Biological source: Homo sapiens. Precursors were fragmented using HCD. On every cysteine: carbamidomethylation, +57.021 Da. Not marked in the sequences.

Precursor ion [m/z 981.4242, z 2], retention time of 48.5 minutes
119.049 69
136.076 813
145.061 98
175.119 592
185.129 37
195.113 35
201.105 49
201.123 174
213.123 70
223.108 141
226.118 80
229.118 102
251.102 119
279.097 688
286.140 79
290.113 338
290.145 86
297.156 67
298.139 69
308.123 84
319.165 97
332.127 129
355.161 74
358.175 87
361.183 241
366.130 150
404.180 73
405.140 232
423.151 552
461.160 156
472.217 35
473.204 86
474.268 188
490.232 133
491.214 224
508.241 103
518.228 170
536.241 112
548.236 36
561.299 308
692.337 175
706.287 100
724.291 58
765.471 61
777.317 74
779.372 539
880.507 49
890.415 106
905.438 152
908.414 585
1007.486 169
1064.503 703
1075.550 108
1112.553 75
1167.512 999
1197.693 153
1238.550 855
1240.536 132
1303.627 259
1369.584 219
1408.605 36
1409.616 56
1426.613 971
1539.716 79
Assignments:
175.12	y1 +R
290.15	y2 +D
361.18	y3 +A
474.27	y4 +L
561.30	y5 +S
692.34	y6 +M
779.37	y7 +S
908.41	y8 +E
1007.49	y9 +V
1064.50	y10 +G
1426.61	y13 +MAC
251.10	b2 +SY
366.13	b3 +D
423.15	b4 +G
1408.61	y13-H2O
405.14	b4-H2O
518.23	b5-H2O
223.11	a2
185.13	int. LA
201.12	int. SL
229.12	int. VE
279.10	int. YD
286.14	int. DGI
136.08	Y immonium
1409.62	y13-H2O M+1
ID: SYDGIMACGVESMSLADR
ID confidence: leaning, 75%
Also possible: other, doubtful, 25%